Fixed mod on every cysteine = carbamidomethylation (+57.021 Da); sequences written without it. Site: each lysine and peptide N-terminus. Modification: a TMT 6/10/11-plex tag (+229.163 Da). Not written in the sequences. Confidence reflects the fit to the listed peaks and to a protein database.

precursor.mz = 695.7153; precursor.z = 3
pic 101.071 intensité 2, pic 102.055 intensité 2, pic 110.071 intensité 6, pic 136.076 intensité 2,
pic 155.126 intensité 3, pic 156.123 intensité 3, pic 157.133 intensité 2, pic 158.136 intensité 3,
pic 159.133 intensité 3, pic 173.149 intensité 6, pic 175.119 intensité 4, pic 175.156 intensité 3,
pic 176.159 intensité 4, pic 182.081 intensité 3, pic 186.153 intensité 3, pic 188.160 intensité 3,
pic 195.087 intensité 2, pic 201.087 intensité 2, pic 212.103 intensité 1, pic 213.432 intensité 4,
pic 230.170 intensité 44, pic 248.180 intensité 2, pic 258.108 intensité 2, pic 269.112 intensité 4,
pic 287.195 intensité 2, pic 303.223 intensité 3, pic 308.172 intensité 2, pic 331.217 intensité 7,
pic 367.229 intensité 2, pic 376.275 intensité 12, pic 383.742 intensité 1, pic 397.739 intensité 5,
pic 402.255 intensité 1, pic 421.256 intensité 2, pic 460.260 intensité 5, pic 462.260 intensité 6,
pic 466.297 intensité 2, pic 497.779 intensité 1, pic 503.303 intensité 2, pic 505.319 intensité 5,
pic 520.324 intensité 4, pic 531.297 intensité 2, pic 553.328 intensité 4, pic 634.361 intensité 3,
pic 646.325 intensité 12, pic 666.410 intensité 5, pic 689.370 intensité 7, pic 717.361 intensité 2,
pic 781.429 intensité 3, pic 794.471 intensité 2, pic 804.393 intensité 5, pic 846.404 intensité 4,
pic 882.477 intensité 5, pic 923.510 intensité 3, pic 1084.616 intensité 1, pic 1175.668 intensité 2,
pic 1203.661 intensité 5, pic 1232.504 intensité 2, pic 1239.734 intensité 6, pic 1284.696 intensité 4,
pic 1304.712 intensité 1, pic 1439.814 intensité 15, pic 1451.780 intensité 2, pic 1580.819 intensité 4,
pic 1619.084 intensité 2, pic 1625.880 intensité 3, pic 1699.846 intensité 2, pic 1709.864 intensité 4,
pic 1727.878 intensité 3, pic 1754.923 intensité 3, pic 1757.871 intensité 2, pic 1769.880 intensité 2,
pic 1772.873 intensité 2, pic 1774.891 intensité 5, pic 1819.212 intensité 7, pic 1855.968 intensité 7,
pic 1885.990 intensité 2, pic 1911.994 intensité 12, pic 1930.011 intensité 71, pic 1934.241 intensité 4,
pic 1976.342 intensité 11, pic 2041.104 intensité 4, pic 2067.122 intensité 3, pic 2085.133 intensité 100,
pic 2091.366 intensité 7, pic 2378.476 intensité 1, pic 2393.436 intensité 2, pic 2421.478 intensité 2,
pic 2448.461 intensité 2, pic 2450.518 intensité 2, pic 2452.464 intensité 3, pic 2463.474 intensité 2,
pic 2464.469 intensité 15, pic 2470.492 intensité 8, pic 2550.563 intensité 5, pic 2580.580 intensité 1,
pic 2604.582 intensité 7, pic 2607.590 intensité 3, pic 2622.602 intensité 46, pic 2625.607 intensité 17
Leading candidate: TEADAEKTFEEK
Probability correct: 99%
Mods: only the fixed ones | Elemental formula: C83[13C]12H152N17[15N]3O31 | Theoretical neutral mass: 2084.1246 Da | Error: -0.3 ppm | Explained intensity: 40% | Cleavages seen: 11 of 11 | Taxon: Homo sapiens | Stretches of unproven order: none
Explained peaks:
  376.275 y1
  505.319 y2
  634.361 y3
  781.429 y4
  882.477 y5
  1239.734 y6
  1439.814 y8
  1625.880 y10
  1754.923 y11
  331.217 b1
  460.260 b2
  531.297 b3
  646.325 b4
  717.361 b5
  846.404 b6
  1203.661 b7
  1304.712 b8
  1451.780 b9
  1580.819 b10
  1709.864 b11
  303.223 a1
  503.303 a3
  689.370 a5
  1175.668 a7
  2085.133 parent
  102.055 imm. E
  230.170 whole tag

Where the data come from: The sample under study is from Homo sapiens. Experimental condition: material: esophageal biopsy; multiplexed: Barrett's esophagus, paired adjacent normal and non-Barrett's control biopsies. Digested with trypsin. Instrument = Q Exactive HF-X. Peaks come from MaxQuant's processed lists, in which most multiply charged fragments are given as 1+.